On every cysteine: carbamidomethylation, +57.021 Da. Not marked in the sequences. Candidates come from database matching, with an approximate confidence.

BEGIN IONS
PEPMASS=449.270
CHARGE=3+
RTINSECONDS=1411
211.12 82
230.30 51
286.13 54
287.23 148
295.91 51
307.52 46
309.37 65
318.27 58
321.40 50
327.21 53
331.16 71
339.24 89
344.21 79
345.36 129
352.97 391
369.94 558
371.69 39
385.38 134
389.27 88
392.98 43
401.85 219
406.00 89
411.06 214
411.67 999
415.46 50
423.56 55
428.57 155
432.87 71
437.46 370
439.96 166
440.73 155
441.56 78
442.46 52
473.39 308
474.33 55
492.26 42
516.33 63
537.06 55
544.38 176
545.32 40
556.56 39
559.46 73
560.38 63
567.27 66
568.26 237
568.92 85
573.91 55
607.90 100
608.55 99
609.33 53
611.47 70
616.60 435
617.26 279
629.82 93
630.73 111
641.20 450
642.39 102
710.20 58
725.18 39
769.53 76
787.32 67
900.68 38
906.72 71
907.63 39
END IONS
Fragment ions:
mz,ion
345.36,y3
473.39,y4
544.38,y5
641.20,y6
321.40,y6^2+
369.94,y7^2+
906.72,y9
568.26,y11^2+
616.60,y12^2+
411.67,y12^3+
211.12,b2
352.97,b7^2+
401.85,b8^2+
437.46,b9^2+
537.06,b11^2+
607.90,y12-H2O^2+
428.57,b9-H2O^2+
474.33,y4 M+1
545.32,y5 M+1
642.39,y6 M+1
907.63,y9 M+1
Peptide call: LPTKPAPPAQAVR
Confidence: 0.99
PTMs: none
Elemental formula: C61H104N18O16
Backbone bonds with an ion: 9 of 12
Neutral mass: 1344.788 Da
Order not shown by the fragments: T3-K4, P5-A6, V12-R13

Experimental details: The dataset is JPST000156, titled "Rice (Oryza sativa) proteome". The sample originates from Oryza sativa. The sample: material: undifferentiated cultured cells; extract: tryptic digest; fraction: SCX flow-through. Digestion of the proteins employed trypsin. Spectra were recorded on LTQ Orbitrap using CID fragmentation. Fragment masses are of low resolution, good to about 0.5 m/z.